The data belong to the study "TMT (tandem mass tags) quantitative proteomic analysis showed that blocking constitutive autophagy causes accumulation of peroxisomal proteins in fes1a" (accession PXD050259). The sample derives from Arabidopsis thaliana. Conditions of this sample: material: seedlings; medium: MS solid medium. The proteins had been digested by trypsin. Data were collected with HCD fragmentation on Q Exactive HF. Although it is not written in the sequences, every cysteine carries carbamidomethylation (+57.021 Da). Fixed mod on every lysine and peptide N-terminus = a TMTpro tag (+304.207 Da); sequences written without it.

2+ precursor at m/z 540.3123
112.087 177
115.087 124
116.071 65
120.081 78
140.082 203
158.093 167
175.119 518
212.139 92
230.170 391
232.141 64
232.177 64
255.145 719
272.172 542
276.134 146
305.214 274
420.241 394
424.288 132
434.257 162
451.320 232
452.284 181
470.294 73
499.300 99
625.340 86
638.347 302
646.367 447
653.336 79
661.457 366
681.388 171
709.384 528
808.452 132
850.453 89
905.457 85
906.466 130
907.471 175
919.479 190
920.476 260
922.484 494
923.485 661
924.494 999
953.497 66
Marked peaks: 175.119 is y1 +R, 272.172 is y2 +P, 499.300 is y5 +GAV, 646.367 is y6 +F, 434.257 is b1 +E, 638.347 is b3 +FG, 709.384 is b4 +A, 808.452 is b5 +V, 158.093 is y1-NH3, 255.145 is y2-NH3, 681.388 is a4, 276.134 is internal-FGA, 112.087 is immonium R-NH3, 120.081 is immonium F, 305.214 is whole tag
Putative peptide: EFGAVPR
Chance of being right: 99%
Competing matches: none in contention
Elemental formula: C43[13C]7H79N11[15N]2O13
Calculated monoisotopic mass: 1078.6096 Da
Neutral mass: 1078.610 Da